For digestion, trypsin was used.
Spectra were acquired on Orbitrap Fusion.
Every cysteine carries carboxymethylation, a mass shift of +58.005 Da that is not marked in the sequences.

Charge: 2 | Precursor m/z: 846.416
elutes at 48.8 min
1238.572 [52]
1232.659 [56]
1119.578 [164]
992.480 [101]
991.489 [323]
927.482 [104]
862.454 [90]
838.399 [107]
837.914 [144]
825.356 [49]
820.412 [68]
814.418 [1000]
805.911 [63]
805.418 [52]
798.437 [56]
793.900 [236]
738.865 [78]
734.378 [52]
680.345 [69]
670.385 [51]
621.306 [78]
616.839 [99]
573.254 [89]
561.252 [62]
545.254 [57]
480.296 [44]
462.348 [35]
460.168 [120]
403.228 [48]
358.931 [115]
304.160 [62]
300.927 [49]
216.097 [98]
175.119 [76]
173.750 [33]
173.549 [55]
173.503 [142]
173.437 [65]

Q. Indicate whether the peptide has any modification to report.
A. Yes. To report: oxidation on M11.

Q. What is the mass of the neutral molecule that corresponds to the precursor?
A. The value is 1690.817 Da, the product of (m/z − 1.00728) and 2.

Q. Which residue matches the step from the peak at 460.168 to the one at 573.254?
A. The gap is 113.086, which matches leucine or isoleucine (L/I), residue mass 113.084.

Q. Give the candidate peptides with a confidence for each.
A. SQEDLKEQLAM(+15.99)VER, almost certain, 99%

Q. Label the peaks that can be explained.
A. y1 175.12 | b2 216.10 | y2 304.16 | y3 403.23 | b4 460.17 | a5 545.25 | b5 573.25 | y10++ 616.84 | y5 621.31 | y6-CH4SO 670.39 | y6 734.38 | y12++ 738.87 | y13-H2O++ 793.90 | precursor-CH4SO++ 814.42 | precursor-NH3++ 837.91 | y7 862.45 | y8-CH4SO 927.48 | y8 991.49 | y9 1119.58 | y10 1232.66

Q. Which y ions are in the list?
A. y1, y2, y3, y5, y6, y7, y8, y9, y10 and y12.